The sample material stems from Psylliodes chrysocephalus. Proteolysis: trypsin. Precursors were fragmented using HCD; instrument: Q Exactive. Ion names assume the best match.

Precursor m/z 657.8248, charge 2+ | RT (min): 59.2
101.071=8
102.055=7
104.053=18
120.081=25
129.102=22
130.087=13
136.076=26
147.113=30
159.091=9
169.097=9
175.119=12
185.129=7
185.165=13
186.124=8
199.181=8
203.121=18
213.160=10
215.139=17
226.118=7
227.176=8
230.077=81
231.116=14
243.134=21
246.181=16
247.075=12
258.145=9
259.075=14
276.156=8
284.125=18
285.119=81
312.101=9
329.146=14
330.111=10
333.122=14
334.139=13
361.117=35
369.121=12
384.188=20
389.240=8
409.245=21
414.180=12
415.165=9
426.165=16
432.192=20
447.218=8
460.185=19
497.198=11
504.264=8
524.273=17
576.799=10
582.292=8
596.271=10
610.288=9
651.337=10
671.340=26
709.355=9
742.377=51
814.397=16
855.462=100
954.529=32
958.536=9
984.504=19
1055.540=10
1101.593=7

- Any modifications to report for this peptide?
  No reportable modification.

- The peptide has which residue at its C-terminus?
  K, that is, lysine.

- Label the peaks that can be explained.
  104.053	imm M
120.081	imm F
129.102	y1-H2O
130.087	y1-NH3
136.076	imm Y
147.113	y1
185.129	int(LA)
185.165	int(VL-CO)
203.121	int(MV-CO)
213.160	int(VL)
230.077	b3
231.116	int(MV)
246.181	y2
247.075	int(DM)
333.122	a4
334.139	int(AFD)
361.117	b4
409.245	y3
426.165	int(FDY)
432.192	a5
460.185	b5
524.273	y4
671.340	y5
742.377	y6
855.462	y7
954.529	y8

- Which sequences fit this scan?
  #1 GGDMVLAFDYVK [99%]

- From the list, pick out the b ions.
  b3, b4 and b5.

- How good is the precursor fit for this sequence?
  The calculated m/z is 657.8236, so the error is +1.9 ppm.